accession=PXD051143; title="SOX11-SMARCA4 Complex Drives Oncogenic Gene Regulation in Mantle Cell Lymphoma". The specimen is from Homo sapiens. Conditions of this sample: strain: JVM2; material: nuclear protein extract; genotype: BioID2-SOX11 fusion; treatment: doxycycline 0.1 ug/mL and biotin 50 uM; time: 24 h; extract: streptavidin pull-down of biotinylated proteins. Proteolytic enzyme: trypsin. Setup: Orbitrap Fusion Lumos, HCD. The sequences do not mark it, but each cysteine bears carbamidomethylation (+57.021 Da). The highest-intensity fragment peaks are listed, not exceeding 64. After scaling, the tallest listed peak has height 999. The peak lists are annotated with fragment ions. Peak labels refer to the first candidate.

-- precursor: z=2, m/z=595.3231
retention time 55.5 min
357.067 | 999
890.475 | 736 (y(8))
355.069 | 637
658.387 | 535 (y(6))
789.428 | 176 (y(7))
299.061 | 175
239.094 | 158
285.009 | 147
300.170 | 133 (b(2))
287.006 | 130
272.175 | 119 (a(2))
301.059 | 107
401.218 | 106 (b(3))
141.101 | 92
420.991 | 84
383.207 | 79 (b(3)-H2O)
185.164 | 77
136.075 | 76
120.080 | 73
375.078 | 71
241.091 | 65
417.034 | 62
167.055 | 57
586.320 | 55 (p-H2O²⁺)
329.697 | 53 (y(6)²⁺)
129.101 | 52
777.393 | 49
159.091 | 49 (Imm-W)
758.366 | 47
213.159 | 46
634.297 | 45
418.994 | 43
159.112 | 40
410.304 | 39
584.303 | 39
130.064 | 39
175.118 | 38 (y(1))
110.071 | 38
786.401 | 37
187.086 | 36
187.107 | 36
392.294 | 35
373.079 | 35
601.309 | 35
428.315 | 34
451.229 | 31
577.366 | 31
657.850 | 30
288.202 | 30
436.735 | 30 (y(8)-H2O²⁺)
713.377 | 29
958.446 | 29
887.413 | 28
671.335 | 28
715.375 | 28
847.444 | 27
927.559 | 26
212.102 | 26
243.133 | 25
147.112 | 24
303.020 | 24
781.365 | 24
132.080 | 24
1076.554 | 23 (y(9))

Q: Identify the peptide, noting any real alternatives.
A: LWTMPISSVR
Estimated probability: 99%